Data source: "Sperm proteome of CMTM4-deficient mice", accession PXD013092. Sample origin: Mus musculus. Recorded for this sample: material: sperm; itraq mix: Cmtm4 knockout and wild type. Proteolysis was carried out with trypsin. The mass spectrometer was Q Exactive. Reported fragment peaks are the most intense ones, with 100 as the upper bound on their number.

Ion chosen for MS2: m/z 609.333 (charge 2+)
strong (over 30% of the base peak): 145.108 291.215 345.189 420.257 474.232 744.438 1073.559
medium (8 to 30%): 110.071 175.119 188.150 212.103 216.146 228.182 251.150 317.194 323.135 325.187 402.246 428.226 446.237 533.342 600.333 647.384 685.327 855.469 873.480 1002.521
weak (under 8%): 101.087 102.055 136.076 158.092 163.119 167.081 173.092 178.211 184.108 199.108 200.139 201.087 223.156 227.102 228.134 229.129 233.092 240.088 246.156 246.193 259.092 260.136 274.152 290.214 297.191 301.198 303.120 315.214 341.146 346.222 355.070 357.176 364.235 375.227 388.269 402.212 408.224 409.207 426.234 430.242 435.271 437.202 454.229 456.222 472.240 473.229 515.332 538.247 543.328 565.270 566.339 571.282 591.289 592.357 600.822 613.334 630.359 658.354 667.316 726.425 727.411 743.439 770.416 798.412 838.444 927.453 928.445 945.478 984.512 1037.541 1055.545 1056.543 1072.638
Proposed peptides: {"(+144.10)-AEEPNLEK(+144.10)": "99%"}
Mods: an iTRAQ 4-plex tag on the N-terminus and an iTRAQ 4-plex tag on K8 | Elemental formula: C47[13C]6H88N12[15N]2O18 | Intensity explained: 74% | Bond coverage: 7 of 7 | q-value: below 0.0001 | From protein: Protein SPATA31F3 (Spata31f3, Q80YD3) | Position in protein: 348-355 | Species: Mus musculus
Explained peaks: y1 +K(+144.10) = 291.215; y2 +E = 420.257; y3 +L = 533.342; y4 +N = 647.384; y5 +P = 744.438; y6 +E = 873.480; y7 +E = 1002.521; b1 +(+144.10)-A = 216.146; b2 +E = 345.189; b3 +E = 474.232; b4 +P = 571.282; b5 +N = 685.327; b6 +L = 798.412; b7 +E = 927.453; y2-H2O = 402.246; y3-H2O = 515.332; y4-NH3 = 630.359; y5-H2O = 726.425; y5-NH3 = 727.411; y6-H2O = 855.469; y7-H2O = 984.512; b3-H2O = 456.222; b5-H2O = 667.316; a1 = 188.150; a2 = 317.194; a3 = 446.237; a6 = 770.416; prec-H2O++ = 600.333; prec-NH3++ = 600.822; PN-CO internal = 184.108; EP-CO internal = 199.108; NL-CO internal = 200.139; PN internal = 212.103; EP internal = 227.102; NL internal = 228.134; EE internal = 259.092; EPN-H2O internal = 323.135; PNL internal = 325.187; EPN internal = 341.146; NLE internal = 357.176; EPNL internal = 454.229; immonium E = 102.055; cleaved tag = 145.108